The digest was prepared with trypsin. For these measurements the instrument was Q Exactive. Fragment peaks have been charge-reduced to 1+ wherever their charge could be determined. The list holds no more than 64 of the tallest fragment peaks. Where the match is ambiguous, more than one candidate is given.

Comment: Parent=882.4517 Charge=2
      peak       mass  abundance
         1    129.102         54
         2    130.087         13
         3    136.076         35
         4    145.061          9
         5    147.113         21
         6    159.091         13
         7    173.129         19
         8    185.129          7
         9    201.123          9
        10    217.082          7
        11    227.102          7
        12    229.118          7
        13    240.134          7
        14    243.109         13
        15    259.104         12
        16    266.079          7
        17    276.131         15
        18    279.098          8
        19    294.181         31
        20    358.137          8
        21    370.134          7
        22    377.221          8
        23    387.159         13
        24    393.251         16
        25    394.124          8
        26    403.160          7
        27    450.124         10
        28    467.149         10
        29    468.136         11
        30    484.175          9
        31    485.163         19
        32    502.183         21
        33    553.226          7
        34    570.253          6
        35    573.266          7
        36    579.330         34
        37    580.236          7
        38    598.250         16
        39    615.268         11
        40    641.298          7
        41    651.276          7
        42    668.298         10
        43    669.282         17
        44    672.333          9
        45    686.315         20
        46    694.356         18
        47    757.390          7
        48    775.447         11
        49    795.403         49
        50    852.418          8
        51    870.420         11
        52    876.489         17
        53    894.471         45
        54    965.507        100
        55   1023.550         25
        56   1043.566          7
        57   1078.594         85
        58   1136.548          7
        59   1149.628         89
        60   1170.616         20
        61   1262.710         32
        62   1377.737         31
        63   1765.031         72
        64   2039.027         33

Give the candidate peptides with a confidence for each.
SGNQDLALAVTDWVFK
Assignment confidence: secure

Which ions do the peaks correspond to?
{"y1-H2O": 129.102, "y1-NH3": 130.087, "b2": 145.061, "y1": 147.113, "W immonium": 159.091, "VT-CO internal": 173.129, "LA internal": 185.129, "VT internal": 201.123, "TD internal": 217.082, "DL internal": 229.118, "NQ internal": 243.109, "b3": 259.104, "y2": 294.181, "NQD internal": 358.137, "b4-NH3": 370.134, "b4": 387.159, "y3": 393.251, "TDW internal": 403.160, "b5-H2O": 484.175, "b5-NH3": 485.163, "b5": 502.183, "y4": 579.330, "b6-NH3": 598.250, "b6": 615.268, "b7-H2O": 668.298, "b7-NH3": 669.282, "b7": 686.315, "y5": 694.356, "y6": 795.403, "b9-H2O": 852.418, "b9": 870.420, "y7": 894.471, "y8": 965.507, "y9": 1078.594, "y10": 1149.628, "y11": 1262.710, "y12": 1377.737}